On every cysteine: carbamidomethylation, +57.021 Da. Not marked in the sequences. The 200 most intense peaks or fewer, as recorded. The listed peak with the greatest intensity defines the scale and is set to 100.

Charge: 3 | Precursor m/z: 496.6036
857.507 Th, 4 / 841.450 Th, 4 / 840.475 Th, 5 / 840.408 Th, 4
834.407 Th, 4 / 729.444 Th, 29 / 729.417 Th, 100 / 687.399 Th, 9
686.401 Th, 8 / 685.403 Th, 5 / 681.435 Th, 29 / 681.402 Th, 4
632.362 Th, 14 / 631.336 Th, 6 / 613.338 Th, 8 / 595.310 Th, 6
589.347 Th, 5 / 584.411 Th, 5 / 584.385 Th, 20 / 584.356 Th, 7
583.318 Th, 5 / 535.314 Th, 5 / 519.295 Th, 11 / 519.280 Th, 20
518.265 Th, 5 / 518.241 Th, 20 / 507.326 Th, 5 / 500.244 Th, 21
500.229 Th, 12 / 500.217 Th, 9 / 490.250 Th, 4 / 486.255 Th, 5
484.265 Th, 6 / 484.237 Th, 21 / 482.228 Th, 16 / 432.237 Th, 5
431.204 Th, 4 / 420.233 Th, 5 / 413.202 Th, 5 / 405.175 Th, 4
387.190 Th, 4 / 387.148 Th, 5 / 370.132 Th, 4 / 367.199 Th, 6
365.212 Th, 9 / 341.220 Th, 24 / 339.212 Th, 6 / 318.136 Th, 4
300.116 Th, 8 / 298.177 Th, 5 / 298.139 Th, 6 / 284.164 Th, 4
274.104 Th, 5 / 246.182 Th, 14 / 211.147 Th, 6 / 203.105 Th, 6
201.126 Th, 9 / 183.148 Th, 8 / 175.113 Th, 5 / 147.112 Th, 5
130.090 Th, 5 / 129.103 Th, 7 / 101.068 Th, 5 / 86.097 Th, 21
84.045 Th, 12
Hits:
1. TTDLSIQPLSADVK (prob. 0.99)
Elemental formula: C64H110N16O24
Calculated mass: 1486.7879 Da
Intensity explained: 44%
Bond coverage: 10 of 13
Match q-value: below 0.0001
From protein: Protein AHNAK2 (AHNAK2, Q8IVF2)
Species: Homo sapiens
Precursor neutral mass: 1486.789 Da
Annotated peaks:
| m/z | ion |
|---|---|
| 729.417 | y7 |
| 86.097 | imm L/I |
| 518.241 | b5 |
| 519.280 | y5 |
| 632.362 | y6 |
| 246.182 | y2 |
| 500.229 | b5-18 |
| 84.045 | imm Q-17 |
| 365.212 | y7^2 |
| 300.116 | b3-18 |
| 129.103 | y1-18 |
| 203.105 | b2 |
| 631.336 | b6 |
| 274.104 | internal SAD |
| 413.202 | b4-18 |
| 420.233 | y8-18^2 |
| 432.237 | y4 |
| 147.112 | y1 |
| 298.177 | internal PLS |
| 318.136 | b3 |
| 387.190 | internal LSAD |
| 490.250 | a5 |

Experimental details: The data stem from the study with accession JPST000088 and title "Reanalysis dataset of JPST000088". Sample species: Homo sapiens. The proteins had been digested by trypsin. The instrument was TripleTOF 5600.